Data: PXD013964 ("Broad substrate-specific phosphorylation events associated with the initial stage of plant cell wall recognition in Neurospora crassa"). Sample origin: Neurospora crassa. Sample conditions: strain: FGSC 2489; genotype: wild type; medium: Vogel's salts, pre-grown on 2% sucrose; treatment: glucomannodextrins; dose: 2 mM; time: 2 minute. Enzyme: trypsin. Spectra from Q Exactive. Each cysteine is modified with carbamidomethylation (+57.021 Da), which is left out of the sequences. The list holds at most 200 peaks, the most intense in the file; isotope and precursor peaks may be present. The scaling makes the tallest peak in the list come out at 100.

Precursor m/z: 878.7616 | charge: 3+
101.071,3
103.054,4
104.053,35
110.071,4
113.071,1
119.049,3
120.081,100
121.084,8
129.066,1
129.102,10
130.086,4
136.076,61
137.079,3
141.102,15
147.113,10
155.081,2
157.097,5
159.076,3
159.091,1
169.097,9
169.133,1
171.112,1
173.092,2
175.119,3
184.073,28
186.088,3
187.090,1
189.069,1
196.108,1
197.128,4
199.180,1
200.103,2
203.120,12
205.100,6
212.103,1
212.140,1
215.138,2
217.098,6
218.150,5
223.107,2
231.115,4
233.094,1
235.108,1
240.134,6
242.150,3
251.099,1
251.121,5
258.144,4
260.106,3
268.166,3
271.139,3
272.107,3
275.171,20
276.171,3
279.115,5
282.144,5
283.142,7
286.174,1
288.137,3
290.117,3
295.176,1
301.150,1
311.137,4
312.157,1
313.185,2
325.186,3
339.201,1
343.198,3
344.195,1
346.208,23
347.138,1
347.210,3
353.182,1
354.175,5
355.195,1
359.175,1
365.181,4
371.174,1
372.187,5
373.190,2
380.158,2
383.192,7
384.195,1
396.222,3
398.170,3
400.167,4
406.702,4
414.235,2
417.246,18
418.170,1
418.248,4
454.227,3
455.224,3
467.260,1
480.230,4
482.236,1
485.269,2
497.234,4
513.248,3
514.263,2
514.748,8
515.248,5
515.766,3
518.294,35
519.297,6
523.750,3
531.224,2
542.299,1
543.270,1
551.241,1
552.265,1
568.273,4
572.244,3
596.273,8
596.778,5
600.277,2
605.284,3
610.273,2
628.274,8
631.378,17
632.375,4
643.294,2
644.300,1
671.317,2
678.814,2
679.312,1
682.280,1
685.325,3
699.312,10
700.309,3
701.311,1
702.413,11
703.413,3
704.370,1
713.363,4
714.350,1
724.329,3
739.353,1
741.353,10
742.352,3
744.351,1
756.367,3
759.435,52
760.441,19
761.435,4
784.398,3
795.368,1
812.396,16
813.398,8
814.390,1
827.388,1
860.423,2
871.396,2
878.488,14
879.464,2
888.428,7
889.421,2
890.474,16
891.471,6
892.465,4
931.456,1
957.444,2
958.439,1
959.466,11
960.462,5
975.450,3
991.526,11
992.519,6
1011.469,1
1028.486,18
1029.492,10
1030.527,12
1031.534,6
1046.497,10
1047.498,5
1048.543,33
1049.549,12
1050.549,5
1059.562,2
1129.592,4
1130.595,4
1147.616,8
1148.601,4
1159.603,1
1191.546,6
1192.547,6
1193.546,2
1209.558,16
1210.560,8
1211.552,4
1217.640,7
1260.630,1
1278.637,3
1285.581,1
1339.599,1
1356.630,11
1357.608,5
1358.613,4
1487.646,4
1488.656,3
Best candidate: APPSTNMLFSYFMVGTMGAITAAGAK [very high]
Elemental formula: C118H184N28O34S3
Mass error: -2.4 ppm
Explained intensity: 76%
Backbone bonds with an ion: 23 of 25
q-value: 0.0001
Protein: Cytochrome b-c1 complex subunit Rieske, mitochondrial (fes-1, P07056)
Residues: 62-87
Precursor neutral mass: 2633.263 Da
Order not fixed by the main ion series: A1-P2, P3-S4
Fragment matches: 101.07 [internal-GA-CO]; 104.05 [Imm-M]; 120.08 [Imm-F]; 121.08 [Imm-F+i]; 129.07 [internal-GA]; 129.10 [y1-H2O]; 130.09 [y1-NH3]; 136.08 [Imm-Y]; 137.08 [Imm-Y+i]; 141.10 [a2]; 147.11 [y1]; 155.08 [internal-TA-H2O]; 157.10 [internal-VG]; 159.08 [internal-GT]; 169.10 [b2]; 173.09 [internal-TA]; 189.07 [internal-MG]; 197.13 [internal-IT-H2O]; 200.10 [internal-AAG]; 203.12 [internal-MV-CO]; 205.10 [internal-TM-CO]; 215.14 [internal-IT]; 217.10 [internal-FS-H2O]; 218.15 [y2]; 231.12 [internal-MV]; 233.09 [internal-TM]; 235.11 [internal-FS]; 242.15 [internal-GAI]; 251.12 [internal-FM-CO]; 258.14 [y3-NH3]; 260.11 [internal-MGA]; 268.17 [internal-AIT-H2O]; 271.14 [internal-AAGA]; 272.11 [internal-GTM-H2O]; 275.17 [y3]; 279.12 [internal-FM]; 282.14 [internal-PPS]; 283.14 [internal-YF-CO]; 286.17 [internal-AIT]; 288.14 [internal-MVG]; 290.12 [internal-GTM]; 301.15 [internal-TAAG]; 311.14 [internal-YF]; 325.19 [a4]; 343.20 [y8-NH3(2+)]; 346.21 [y4]; 347.14 [internal-TNM]; 347.21 [y4+i]; 353.18 [b4]; 359.18 [internal-NML]; 373.19 [internal-MGAI]; 380.16 [internal-FSY-H2O]; 383.19 [internal-PPST]; 384.20 [internal-PPST+i]; 398.17 [internal-FSY]; 417.25 [y5]; 418.25 [y5+i]; 454.23 [b5]; 497.23 [internal-PPSTN]; 515.77 [y12-H2O(2+)]; 518.29 [y6]; 519.30 [y6+i]; 531.22 [internal-PSTNM]; 551.24 [b6-NH3]; 568.27 [b6]; 628.27 [internal-PPSTNM]; 631.38 [y7]; 671.32 [a7]; 682.28 [b7-NH3]; 699.31 [b7]; 700.31 [b7+i]; 701.31 [b7+2i]; 702.41 [y8]; 703.41 [y8+i]; 713.36 [y15(2+)]; 759.44 [y9]; 760.44 [y9+i]; 784.40 [a8]; 795.37 [b8-NH3]; 812.40 [b8]; 813.40 [b8+i]; 890.47 [y10]; 891.47 [y10+i]; 959.47 [b9]; 960.46 [b9+i]; 991.53 [y11]; 1028.49 [b10-H2O]; 1029.49 [b10-H2O+i]; 1030.53 [y12-H2O]; 1031.53 [y12-H2O+i]; 1046.50 [b10]; 1047.50 [b10+i]; 1048.54 [y12]; 1049.55 [y12+i]; 1050.55 [y12+2i]; 1129.59 [y13-H2O]; 1130.60 [y13-H2O+i]; 1147.62 [y13]; 1191.55 [b11-H2O]; 1192.55 [b11-H2O+i]; 1193.55 [b11-H2O+2i]; 1209.56 [b11]; 1210.56 [b11+i]; 1260.63 [y14-H2O]; 1339.60 [b12-NH3]; 1356.63 [b12]